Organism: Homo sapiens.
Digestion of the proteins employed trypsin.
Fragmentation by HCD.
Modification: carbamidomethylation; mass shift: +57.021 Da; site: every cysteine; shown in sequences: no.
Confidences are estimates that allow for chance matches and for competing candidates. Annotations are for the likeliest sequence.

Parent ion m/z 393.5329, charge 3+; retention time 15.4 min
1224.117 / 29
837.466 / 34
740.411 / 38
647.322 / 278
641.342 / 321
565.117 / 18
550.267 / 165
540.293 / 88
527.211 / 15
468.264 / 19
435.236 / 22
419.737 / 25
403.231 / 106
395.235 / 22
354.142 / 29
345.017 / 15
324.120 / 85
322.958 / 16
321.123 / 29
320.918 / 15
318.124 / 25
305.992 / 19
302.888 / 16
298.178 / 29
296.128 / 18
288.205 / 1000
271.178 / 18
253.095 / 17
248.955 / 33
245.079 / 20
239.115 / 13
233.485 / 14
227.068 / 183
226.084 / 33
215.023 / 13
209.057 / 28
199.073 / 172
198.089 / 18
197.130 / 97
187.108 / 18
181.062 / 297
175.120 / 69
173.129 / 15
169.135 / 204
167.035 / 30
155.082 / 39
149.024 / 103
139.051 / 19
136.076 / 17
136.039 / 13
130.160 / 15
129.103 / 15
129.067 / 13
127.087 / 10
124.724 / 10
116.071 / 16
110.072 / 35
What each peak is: 175.120 (y1 +R) | 288.205 (y2 +L) | 403.231 (y3 +D) | 540.293 (y4 +H) | 641.342 (y5 +T) | 740.411 (y6 +V) | 837.466 (y7 +P) | 245.079 (b2 +Q(+0.98)D) | 271.178 (y2-NH3) | 227.068 (b2-H2O) | 324.120 (b3-H2O) | 169.135 (internal-PV-CO) | 197.130 (internal-PV) | 239.115 (internal-TH) | 253.095 (internal-HD) | 298.178 (internal-PVT) | 354.142 (internal-THD) | 395.235 (internal-PPVT) | 435.236 (internal-PVTH) | 550.267 (internal-PVTHD) | 647.322 (internal-PPVTHD) | 110.072 (immonium H)
Peptide candidates:
1) Q(+0.98)DPPVTHDLR | confident, 98%
PTMs: deamidation on Q1 | Error: +3.5 ppm | Explained intensity: 71% | Backbone bonds with an ion: 8 of 9 | Source protein: DnaJ homolog subfamily B member 1 (DNAJB1, P25685) | Protein positions: 160-169 | Organism: Homo sapiens | Order taken from the database: Q1-D2